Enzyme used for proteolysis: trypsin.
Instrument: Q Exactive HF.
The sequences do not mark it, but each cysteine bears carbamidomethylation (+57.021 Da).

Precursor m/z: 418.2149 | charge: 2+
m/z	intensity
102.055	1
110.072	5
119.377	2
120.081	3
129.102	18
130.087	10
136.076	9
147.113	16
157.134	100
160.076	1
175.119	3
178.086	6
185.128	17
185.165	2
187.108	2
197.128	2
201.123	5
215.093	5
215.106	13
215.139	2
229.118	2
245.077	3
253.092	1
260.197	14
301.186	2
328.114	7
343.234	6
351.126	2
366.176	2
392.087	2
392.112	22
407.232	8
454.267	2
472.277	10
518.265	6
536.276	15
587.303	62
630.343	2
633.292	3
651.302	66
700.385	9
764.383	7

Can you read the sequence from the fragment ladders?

Precursor m/z 418.2149 at 2+ works out to 834.415 Da neutral mass.

Reading from the C-terminal end, the y series starts at water plus a proton (19.018):
y1 147.113: +128.095 = K
y2 260.197: +113.084 = L/I
y3 407.232: +147.035 = M(+15.99)
y4 536.276: +129.044 = E
y5 651.302: +115.026 = D
y6 764.383: +113.081 = L/I
Intact peptide (MH+) less the final y ion: 71.04 = A

Match = ALDEM[Oxidation]LK, mass (calc.) = 834.416 Da. Caveat: nothing in these steps tells L from I.

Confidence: 99%
Labelled peaks:
Imm-E 102.055
y1-H2O+ 129.102
y1-NH3+ 130.087
y1+ 147.113
a2+ 157.134
b2+ 185.128
LD-CO internal 201.123
LD internal 229.118
DE internal 245.077
y2+ 260.197
y3-CH4SO+ 343.234
DEM[Oxidation] internal 392.112
y3+ 407.232
y4-CH4SO+ 472.277
y4-H2O+ 518.265
y4+ 536.276
y5-CH4SO+ 587.303
y5-H2O+ 633.292
y5+ 651.302
y6-CH4SO+ 700.385
y6+ 764.383